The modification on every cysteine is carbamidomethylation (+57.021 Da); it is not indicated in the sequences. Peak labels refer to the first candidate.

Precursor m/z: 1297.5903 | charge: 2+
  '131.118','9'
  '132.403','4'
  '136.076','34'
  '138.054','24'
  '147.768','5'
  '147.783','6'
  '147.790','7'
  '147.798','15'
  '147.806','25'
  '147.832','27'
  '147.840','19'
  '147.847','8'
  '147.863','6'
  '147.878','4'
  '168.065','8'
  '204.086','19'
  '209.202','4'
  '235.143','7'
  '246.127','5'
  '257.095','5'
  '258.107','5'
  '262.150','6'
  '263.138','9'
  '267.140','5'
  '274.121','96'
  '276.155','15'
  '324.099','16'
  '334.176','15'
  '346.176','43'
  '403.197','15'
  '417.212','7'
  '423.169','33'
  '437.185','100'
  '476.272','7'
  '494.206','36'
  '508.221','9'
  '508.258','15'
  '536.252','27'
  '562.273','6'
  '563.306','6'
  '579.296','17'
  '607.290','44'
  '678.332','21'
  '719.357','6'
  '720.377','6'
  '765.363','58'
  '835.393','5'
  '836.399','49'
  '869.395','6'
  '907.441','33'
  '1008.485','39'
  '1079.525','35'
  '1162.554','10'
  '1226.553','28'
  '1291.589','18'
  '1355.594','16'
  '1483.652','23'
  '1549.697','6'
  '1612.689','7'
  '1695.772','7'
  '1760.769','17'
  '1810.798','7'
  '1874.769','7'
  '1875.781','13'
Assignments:
y_2 +EK 276.155
y_4 +SL 476.272
y_5 +S 563.306
y_6 +S[+27.9949] 678.332
y_7 +S 765.363
y_8 +A 836.399
y_9 +A 907.441
y_10 +T 1008.485
y_11 +A 1079.525
y_12 +M[+15.9949] 1226.553
y_13 +E 1355.594
y_14 +Q 1483.652
y_15 +E 1612.689
y_17 +DF 1874.769
b_2 +LC 274.121
b_3 +Y 437.185
b_4 +V 536.252
b_5 +A 607.290
b_6 +L 720.377
b_7 +D 835.393
y_12-CH4SO 1162.554
y_16-CH4SO 1695.772
y_17-CH4SO 1810.798
a_2 246.127
a_4 508.258
a_5 579.296
int YV-CO 235.143
int EQ 258.107
int YV 263.138
int CY 324.099
int YVA 334.176
int CYV 423.169
int CYVA 494.206
immonium Y 136.076
y_17+i 1875.781
Candidate: LCYVALDFEQEM[+15.9949]ATAASS[+27.9949]SSLEK
Estimated confidence: moderate, 80%
Next best: LCYVALDFEQEM[+15.9949]ATAASSS[+27.9949]SLEK (very weak, 5%)
Localization is not certain.
Precursor neutral mass: 2593.166 Da

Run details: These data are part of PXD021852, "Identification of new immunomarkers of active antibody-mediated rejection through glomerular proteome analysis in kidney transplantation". Sample origin: Homo sapiens. Sample conditions: material: laser-microdissected glomeruli from FFPE kidney allograft biopsy. Enzyme: trypsin. The instrument in this experiment was Orbitrap Fusion Lumos.